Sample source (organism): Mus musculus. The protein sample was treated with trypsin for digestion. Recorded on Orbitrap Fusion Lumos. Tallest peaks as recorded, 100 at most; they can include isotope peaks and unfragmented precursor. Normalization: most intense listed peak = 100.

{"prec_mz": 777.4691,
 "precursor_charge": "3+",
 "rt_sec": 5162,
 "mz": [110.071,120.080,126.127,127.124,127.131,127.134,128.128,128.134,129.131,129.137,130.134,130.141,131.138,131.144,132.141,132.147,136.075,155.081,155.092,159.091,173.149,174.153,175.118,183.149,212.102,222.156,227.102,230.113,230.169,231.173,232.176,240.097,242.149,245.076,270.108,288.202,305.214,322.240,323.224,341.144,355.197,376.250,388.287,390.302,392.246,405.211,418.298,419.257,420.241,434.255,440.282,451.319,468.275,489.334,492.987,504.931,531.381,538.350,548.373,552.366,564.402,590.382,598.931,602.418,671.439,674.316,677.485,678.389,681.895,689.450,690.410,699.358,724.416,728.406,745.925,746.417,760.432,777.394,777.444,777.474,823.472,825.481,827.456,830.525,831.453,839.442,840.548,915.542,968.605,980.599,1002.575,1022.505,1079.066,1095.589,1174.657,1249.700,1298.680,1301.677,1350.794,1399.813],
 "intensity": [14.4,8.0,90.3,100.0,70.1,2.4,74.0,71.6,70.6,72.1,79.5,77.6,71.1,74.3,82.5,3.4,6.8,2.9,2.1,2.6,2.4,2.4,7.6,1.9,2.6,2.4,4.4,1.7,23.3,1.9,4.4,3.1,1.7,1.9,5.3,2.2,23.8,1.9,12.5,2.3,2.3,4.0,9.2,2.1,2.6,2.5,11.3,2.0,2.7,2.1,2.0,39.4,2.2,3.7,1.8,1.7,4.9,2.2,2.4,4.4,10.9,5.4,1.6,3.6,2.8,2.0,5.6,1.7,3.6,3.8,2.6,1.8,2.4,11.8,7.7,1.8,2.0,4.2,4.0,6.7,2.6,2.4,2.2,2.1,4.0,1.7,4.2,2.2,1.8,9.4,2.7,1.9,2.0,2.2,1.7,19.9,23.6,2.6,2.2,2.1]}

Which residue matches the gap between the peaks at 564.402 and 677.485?
The difference is 113.083, which corresponds to leucine or isoleucine (L/I), residue mass 113.084.

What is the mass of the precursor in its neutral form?
Computed: 2329.385 Da. Method: (m/z − 1.00728) × 3.

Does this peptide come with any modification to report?
Affirmative: a TMTpro tag on the N-terminus, a TMTpro tag on K2 and a TMTpro tag on K12.

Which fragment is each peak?
126.127 [reporter], 127.124 [reporter], 127.131 [reporter], 127.134 [reporter], 128.128 [reporter], 128.134 [reporter], 129.131 [reporter], 129.137 [reporter], 130.134 [reporter], 130.141 [reporter], 131.138 [reporter], 131.144 [reporter], 132.141 [reporter], 132.147 [reporter], 136.075 [imm Y], 270.108 [internal PGD], 305.214 [cleaved tag], 405.211 [internal IQY], 419.257 [b1], 451.319 [y1], 564.402 [y2], 674.316 [internal PGDIQY], 677.485 [y3], 681.895 [b7(2+)], 745.925 [b8(2+)], 827.456 [b9(2+)], 840.548 [y4], 968.605 [y5], 980.599 [b3], 1249.700 [b6], 1350.794 [y9]

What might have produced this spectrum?
[TMTpro]-NK[TMTpro]EPGDIQYLIK[TMTpro]
Confidence in the match: high
Likely co-fragmented peptide: [TMTpro]-IIALDGDTK[TMTpro], 2+, precursor 777.47. Ions: 531.381 [b2], 552.366 [y2], 602.418 [b3], 724.416 [y4], 830.525 [b5], 839.442 [y5], 1002.575 [b7]